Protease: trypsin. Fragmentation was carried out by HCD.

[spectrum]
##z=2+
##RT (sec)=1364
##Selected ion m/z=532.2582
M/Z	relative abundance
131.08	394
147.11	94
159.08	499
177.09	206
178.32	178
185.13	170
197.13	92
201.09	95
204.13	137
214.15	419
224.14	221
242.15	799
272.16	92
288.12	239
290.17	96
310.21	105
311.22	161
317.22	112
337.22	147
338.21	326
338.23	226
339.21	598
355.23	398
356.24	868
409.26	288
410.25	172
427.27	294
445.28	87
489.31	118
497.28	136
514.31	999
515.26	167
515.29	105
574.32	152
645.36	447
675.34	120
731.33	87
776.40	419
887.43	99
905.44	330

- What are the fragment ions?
  147.11 y1 | 204.13 y2 | 317.22 y3 | 445.28 y4 | 574.32 y5 | 645.36 y6 | 776.40 y7 | 905.44 y8 | 159.08 b2 | 288.12 b3 | 887.43 y8-H2O | 131.08 a2

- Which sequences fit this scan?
    SAEMAEQLGK, probability 0.99

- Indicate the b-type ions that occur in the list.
  b2 and b3.